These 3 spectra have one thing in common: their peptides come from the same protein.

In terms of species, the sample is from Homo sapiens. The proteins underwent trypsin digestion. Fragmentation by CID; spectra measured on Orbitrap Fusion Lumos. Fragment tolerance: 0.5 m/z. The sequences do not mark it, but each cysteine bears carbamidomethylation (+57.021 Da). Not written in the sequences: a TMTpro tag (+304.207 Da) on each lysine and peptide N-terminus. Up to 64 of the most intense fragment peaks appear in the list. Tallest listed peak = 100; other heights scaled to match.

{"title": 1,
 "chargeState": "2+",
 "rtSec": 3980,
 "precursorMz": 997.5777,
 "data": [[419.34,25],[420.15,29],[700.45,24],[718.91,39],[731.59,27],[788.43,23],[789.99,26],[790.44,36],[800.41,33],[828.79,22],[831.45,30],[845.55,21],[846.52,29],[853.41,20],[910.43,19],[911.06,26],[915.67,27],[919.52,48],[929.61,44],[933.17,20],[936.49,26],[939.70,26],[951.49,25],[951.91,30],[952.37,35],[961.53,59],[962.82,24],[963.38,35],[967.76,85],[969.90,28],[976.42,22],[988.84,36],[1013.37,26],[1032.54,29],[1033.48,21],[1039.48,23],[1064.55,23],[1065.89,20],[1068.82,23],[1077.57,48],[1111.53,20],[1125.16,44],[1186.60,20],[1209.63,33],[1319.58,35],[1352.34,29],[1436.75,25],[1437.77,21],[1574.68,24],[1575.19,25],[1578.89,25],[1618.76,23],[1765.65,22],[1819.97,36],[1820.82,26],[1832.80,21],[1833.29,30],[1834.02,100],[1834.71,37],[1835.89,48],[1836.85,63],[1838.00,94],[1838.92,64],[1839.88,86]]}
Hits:
  AKQEELEAALQR	99%
Assignments: 718.91 [b7^2+]; 789.99 [b9^2+]; 800.41 [y7]; 846.52 [b10^2+]; 910.43 [b11^2+]; 919.52 [b3-NH3]; 929.61 [y8]; 936.49 [b3]; 988.84 [precursor-H2O^2+]; 1186.60 [y10]; 1436.75 [b7]; 1437.77 [b7 13C]; 1578.89 [b9]; 1618.76 [y11]; 1819.97 [b11]; 1820.82 [b11 13C]

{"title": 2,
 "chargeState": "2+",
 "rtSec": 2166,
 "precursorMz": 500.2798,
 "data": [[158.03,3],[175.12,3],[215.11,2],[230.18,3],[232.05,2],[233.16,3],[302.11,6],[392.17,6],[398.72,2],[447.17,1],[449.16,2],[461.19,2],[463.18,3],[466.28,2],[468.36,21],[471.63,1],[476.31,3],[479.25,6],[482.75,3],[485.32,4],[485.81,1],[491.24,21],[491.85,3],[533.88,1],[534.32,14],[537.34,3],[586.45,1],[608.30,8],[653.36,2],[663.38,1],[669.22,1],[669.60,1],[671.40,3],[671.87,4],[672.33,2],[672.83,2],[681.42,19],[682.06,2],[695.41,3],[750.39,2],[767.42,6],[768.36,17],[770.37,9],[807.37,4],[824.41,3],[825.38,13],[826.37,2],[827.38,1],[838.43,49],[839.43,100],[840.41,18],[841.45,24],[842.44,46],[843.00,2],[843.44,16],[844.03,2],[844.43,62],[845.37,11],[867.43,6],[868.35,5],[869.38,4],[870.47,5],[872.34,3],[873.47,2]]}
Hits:
  SAAFSGR	99%
Assignments: 158.03 [y1-NH3]; 175.12 [y1]; 215.11 [y2-NH3]; 302.11 [y3-NH3]; 392.17 [b1]; 449.16 [y4-NH3]; 463.18 [b2]; 466.28 [y4]; 491.24 [precursor-H2O^2+]; 534.32 [b3]; 537.34 [y5]; 608.30 [y6]; 681.42 [b4]; 768.36 [b5]; 807.37 [b6-H2O]; 825.38 [b6]; 826.37 [b6 13C]

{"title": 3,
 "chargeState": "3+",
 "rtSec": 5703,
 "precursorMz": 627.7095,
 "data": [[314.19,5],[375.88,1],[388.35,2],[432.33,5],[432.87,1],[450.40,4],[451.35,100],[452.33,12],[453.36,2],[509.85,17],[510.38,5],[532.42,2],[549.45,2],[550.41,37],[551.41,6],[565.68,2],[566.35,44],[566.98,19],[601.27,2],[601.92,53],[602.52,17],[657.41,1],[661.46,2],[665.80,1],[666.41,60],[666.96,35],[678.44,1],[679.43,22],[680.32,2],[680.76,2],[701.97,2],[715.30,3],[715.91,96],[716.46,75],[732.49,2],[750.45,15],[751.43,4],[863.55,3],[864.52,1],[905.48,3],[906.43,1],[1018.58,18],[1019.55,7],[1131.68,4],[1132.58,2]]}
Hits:
  SLDLDGIIAEVK	99%
Assignments: 432.33 [y5^2+]; 451.35 [y1]; 452.33 [y1 13C]; 509.85 [b7^2+]; 550.41 [y2]; 551.41 [y2 13C]; 566.35 [b8^2+]; 601.92 [b9^2+]; 666.41 [b10^2+]; 679.43 [y3]; 680.32 [y3 13C]; 715.91 [b11^2+]; 750.45 [y4]; 751.43 [y4 13C]; 863.55 [y5]; 864.52 [y5 13C]; 905.48 [b6]; 906.43 [b6 13C]; 1018.58 [b7]; 1019.55 [b7 13C]; 1131.68 [b8]; 1132.58 [b8 13C]

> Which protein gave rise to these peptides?
Keratin, type II cytoskeletal 7 (KRT7, P08729).

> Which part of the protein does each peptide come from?
SAAFSGR (14-20), SLDLDGIIAEVK (254-265), AKQEELEAALQR (352-363).

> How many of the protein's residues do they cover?
The protein has 469 residues and they cover 31 of them (7%).